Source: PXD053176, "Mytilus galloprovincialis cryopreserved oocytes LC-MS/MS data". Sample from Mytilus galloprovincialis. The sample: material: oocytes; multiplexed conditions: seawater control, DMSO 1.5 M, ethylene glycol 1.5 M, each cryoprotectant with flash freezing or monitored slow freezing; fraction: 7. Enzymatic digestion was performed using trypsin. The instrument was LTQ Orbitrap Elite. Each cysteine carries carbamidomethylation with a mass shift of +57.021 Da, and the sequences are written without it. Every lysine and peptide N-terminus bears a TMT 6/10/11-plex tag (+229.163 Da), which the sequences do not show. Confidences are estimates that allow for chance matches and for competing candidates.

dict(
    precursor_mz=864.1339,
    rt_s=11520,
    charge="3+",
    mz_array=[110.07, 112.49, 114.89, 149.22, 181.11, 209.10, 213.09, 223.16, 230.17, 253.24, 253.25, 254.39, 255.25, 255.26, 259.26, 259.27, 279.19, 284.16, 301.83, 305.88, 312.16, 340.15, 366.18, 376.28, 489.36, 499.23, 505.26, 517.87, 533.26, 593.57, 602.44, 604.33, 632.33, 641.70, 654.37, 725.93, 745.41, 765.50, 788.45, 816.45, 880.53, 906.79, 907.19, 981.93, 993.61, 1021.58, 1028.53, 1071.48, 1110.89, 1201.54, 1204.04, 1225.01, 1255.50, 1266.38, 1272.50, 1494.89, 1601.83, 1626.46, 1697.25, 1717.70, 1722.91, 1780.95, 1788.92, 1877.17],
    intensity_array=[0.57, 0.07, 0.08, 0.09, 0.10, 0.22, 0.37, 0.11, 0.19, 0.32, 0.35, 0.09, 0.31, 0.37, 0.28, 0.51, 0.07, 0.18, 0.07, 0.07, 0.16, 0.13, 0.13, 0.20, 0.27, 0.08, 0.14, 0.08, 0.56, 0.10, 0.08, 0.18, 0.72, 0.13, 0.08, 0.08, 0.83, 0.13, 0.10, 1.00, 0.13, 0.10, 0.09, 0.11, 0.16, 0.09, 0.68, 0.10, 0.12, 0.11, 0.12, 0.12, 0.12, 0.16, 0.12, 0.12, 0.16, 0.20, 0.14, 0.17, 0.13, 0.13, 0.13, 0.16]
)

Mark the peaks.
110.07 (immonium H); 181.11 (internal AH-28); 209.10 (internal AH); 213.09 (internal PD); 230.17 (tag ion); 312.16 (internal PDV); 340.15 (internal MAH); 366.18 (internal HLD); 376.28 (y1); 489.36 (y2); 505.26 (a3); 533.26 (b3); 602.44 (y3); 604.33 (a4); 632.33 (b4); 745.41 (b5); 765.50 (y4); 788.45 (a6); 816.45 (b6); 880.53 (y5); 1028.53 (b8)

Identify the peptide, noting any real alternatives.
- DGMVLAPDVMMAHLDYILK 0.99

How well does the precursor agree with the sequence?
The mass error is +0.9 ppm, as the calculated m/z is 864.1331.

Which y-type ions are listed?
y1, y2, y3, y4 and y5.